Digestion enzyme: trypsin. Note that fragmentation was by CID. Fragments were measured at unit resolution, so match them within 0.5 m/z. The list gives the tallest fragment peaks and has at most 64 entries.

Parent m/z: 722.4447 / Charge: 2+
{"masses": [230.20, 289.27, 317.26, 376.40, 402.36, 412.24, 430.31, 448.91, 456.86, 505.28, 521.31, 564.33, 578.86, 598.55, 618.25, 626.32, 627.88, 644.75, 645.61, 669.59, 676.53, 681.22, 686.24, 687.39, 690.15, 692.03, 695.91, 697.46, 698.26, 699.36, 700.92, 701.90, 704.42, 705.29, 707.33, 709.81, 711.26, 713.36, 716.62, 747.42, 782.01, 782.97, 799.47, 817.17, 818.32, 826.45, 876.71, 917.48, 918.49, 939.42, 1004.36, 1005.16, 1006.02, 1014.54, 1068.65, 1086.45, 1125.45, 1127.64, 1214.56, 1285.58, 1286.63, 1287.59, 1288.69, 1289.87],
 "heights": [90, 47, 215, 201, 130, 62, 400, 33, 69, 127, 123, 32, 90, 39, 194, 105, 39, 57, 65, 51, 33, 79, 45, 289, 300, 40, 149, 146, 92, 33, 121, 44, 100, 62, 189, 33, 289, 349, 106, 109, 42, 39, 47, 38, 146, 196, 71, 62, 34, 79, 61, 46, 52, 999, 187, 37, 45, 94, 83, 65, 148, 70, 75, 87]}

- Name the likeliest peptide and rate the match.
  (tmt)-SLPVAEIEK(tmt) (prob. 99%)

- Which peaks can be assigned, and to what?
  y7 at 1014.54 | b2 at 430.31 | parent-H2O²⁺ at 713.36 | b1 at 317.26 | y1 at 376.40 | b6 at 826.45 | y3 at 618.25 | b8 at 1068.65 | b5 at 697.46 | y5 at 818.32 | a2 at 402.36 | y2 at 505.28 | y4 at 747.42 | b4 at 626.32 | y8 at 1127.64 | b7 at 939.42 | y6 at 917.48 | b2-H2O at 412.24 | a1 at 289.27 | y6 iso1 at 918.49 | y8²⁺ at 564.33